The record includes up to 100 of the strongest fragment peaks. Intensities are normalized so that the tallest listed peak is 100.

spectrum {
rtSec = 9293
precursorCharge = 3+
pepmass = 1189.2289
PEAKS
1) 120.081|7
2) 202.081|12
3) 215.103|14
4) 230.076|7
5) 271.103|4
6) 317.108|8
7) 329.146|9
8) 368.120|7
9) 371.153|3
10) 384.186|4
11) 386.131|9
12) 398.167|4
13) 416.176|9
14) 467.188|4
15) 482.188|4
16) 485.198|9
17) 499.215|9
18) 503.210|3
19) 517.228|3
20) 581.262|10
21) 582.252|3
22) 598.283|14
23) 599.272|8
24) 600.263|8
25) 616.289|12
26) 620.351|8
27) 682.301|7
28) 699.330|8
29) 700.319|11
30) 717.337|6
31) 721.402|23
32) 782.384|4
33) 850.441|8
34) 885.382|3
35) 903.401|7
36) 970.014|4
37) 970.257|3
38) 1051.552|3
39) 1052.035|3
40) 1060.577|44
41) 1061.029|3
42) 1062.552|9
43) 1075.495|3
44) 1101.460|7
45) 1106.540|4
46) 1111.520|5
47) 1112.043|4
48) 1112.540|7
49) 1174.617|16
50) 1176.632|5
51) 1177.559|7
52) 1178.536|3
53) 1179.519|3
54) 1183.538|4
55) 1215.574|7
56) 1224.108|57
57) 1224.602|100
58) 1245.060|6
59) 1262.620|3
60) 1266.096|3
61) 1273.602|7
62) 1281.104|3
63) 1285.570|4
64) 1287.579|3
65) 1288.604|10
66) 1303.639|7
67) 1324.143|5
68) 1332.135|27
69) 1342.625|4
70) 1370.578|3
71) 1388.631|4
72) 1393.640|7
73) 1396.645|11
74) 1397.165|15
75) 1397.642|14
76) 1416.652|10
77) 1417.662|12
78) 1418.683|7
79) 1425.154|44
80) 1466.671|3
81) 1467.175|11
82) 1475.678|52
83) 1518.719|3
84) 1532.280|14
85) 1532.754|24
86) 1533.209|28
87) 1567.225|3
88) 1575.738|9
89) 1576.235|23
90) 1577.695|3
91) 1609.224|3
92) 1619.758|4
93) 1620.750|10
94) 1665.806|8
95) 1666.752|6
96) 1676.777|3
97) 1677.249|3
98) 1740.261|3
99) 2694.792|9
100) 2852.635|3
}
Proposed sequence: VDNSSLTGESEPQTRSPDFTNENPLETRNIAF 99%
PTMs: none
Formula: C150H233N43O58
Intensity explained: 66%
Precursor neutral mass: 3564.665 Da
Residues whose order the peaks leave open: V1-D2, P12-T14, R15-D18, F19-N21, P24-L25, R28-F32
Assignments: y5 at 620.351 | y6 at 721.402 | y7 at 850.441 | y9 at 1060.577 | y10 at 1174.617 | y11 at 1303.639 | y14 at 1665.806 | y18²⁺ at 1061.029 | y21²⁺ at 1224.108 | y22²⁺ at 1288.604 | y23²⁺ at 1332.135 | y24²⁺ at 1396.645 | y25²⁺ at 1425.154 | y26²⁺ at 1475.678 | y28²⁺ at 1575.738 | b2 at 215.103 | b3 at 329.146 | b4 at 416.176 | b5 at 503.210 | b6 at 616.289 | b7 at 717.337 | b9 at 903.401 | y18-H2O²⁺ at 1052.035 | y21-NH3²⁺ at 1215.574 | y25-NH3²⁺ at 1416.652 | y26-H2O²⁺ at 1466.671 | y26-NH3²⁺ at 1467.175 | y28-NH3²⁺ at 1567.225 | b4-H2O at 398.167 | b5-H2O at 485.198 | b6-H2O at 598.283 | b6-NH3 at 599.272 | b7-H2O at 699.330 | b7-NH3 at 700.319 | b9-H2O at 885.382 | b11-H2O at 1101.460 | b23-NH3²⁺ at 1245.060 | prec-NH3³⁺ at 1183.538 | internal NS at 202.081 | internal DN at 230.076 | internal DNS at 317.108 | imm F at 120.081 | y21²⁺ iso1 at 1224.602 | y28²⁺ iso1 at 1576.235

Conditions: Species sampled: Homo sapiens. Recorded for this sample: method: Q Exactive, LC-MS/MS. The technique used to fragment the peptides was HCD.